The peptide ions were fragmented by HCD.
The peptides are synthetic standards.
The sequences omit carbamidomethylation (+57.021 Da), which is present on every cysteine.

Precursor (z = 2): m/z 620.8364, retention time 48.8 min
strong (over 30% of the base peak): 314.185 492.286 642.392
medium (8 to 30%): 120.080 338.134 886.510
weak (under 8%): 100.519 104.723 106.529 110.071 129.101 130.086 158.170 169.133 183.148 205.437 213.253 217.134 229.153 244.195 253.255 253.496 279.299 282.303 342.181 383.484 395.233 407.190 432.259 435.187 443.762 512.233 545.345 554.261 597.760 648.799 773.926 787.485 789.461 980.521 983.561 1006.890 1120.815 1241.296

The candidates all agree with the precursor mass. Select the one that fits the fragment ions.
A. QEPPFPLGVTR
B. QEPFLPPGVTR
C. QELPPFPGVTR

The answer is A, QEPPFPLGVTR. For the b and y ions, the match counts are 9 for A, 5 for B and 3 for C.

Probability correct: 99%
Peak labels: y9 2+ = 492.286 | y6 = 642.392 | y8 = 886.510 | b3-NH3 = 338.134 | Imm-F = 120.080 | internal PPF = 342.181 | y8 2+ = 443.762 | y4 = 432.259 | y7 = 789.461 | b4-NH3 = 435.187 | y7 2+ = 395.233 | y5 = 545.345 | y9 = 983.561